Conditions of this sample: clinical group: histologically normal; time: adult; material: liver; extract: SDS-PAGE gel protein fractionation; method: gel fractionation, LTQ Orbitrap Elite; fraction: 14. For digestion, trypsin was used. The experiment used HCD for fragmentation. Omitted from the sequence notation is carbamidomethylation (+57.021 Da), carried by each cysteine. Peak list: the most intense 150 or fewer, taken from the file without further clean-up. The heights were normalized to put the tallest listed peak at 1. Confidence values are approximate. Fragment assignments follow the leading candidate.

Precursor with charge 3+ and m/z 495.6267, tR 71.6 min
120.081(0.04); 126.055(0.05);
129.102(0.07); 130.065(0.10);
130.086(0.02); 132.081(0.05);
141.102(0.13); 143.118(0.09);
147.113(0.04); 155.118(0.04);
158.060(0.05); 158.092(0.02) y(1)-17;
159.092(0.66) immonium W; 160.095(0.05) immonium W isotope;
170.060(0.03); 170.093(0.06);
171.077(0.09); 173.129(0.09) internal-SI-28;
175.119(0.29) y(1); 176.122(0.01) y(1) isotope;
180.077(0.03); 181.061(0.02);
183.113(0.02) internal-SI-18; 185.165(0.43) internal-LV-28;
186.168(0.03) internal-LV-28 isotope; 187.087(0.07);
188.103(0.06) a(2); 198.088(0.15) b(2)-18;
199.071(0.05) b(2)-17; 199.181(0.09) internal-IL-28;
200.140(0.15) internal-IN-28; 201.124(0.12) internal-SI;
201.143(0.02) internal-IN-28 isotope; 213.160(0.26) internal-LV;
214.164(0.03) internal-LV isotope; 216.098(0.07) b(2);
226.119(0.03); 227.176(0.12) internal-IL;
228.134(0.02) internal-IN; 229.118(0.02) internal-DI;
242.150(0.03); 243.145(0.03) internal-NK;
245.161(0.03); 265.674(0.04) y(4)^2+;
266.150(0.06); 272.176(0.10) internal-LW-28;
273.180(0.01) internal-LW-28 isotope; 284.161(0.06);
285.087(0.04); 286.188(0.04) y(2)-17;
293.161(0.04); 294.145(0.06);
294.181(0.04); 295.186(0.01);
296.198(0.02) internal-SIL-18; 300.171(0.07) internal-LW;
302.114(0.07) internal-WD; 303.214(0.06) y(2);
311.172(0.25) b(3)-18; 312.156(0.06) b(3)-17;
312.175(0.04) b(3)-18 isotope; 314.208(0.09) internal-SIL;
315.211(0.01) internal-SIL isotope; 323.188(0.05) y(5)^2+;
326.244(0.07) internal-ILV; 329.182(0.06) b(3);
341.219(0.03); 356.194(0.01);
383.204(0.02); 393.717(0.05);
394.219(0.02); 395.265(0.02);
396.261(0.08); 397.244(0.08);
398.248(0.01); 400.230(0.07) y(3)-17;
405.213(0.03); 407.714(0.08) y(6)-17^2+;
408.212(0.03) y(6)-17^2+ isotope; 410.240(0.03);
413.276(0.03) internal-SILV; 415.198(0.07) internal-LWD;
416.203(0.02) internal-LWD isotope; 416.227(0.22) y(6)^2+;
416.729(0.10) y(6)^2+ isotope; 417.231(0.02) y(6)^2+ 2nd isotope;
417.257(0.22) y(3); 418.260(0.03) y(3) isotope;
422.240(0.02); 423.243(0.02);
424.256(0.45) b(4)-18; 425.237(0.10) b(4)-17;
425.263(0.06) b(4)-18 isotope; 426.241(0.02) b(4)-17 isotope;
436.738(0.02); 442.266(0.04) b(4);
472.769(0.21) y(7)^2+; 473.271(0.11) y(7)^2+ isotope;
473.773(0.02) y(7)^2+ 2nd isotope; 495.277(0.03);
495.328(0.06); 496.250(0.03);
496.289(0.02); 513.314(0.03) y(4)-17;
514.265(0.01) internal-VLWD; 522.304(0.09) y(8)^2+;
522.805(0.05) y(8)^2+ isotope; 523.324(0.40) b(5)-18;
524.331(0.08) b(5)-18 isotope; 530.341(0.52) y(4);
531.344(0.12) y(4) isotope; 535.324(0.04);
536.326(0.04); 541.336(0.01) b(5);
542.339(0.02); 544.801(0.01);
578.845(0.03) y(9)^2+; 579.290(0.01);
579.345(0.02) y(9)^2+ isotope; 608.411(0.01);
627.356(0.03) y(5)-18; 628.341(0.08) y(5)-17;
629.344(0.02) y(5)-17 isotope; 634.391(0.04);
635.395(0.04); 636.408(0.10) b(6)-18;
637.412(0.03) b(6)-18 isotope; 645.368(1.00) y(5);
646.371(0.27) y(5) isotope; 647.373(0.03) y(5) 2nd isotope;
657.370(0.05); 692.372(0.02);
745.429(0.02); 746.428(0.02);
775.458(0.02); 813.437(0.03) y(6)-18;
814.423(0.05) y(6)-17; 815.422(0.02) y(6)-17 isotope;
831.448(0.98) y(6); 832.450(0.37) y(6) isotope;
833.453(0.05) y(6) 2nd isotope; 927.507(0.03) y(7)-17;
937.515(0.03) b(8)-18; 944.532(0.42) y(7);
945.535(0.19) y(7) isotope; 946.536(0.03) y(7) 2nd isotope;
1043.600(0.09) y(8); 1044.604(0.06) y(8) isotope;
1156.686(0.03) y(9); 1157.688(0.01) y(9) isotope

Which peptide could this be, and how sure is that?
1) QSILVLWDINKR 99%

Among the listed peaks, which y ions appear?
y1, y2, y3, y4, y5, y6, y7, y8 and y9.

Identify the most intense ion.
The peak at m/z 645.368 is y(5): the last 5 residues (DINKR), charge 1+.

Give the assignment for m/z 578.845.
m/z 578.845 is y(9)^2+: the last 9 residues (LVLWDINKR), charge 2+.